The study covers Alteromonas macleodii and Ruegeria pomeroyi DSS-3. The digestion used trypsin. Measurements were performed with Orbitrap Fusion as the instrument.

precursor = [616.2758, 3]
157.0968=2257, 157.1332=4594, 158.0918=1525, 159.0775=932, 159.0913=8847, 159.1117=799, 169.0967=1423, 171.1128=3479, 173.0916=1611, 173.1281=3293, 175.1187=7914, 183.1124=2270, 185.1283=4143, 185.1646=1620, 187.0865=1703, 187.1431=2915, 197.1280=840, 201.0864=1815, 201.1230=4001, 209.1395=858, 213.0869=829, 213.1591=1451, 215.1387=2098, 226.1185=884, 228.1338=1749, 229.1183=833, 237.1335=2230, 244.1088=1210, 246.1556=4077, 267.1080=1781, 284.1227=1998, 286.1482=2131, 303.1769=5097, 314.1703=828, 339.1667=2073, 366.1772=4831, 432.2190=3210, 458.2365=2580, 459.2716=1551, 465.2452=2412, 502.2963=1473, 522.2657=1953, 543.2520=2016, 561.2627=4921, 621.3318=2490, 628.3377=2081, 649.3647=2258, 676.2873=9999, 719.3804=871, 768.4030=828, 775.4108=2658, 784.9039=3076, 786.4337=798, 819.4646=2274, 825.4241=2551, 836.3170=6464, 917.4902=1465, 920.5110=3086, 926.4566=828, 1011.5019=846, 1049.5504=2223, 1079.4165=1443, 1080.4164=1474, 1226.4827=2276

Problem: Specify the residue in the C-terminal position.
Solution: Arginine, i.e. R.

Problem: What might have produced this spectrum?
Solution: GVVEHVFGWC[+57.0215]DEEQR, probability 99%

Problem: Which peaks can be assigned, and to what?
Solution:
175.12: y1 +R
303.18: y2 +Q
432.22: y3 +E
561.26: y4 +E
676.29: y5 +D
836.32: y6 +C[+57.0215]
1079.42: y8 +GW
1226.48: y9 +F
157.10: b2 +GV
522.27: b5 +VEH
621.33: b6 +V
768.40: b7 +F
825.42: b8 +G
1011.50: b9 +W
158.09: y1-NH3
286.15: y2-NH3
543.25: y4-H2O
201.12: VE-CO internal
209.14: HV-CO internal
229.12: VE internal
237.13: HV internal
244.11: GW internal
267.11: EH internal
366.18: VEH internal
465.25: VVEH internal
159.09: immonium W
1080.42: y8 13C

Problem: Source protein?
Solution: NDP-polyphosphate phosphotransferase 3 (SPO1727, Q5LSN8, Ruegeria pomeroyi), residues 156 to 170.

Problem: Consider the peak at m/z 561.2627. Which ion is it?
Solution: m/z 561.2627 is identified as y4, representing the last 4 residues (EEQR), charge 1+.

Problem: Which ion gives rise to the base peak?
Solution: The annotation at m/z 676.2873 is y5, which stands for the last 5 residues (DEEQR), charge 1+.

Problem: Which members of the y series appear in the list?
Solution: y1, y2, y3, y4, y5, y6, y8 and y9.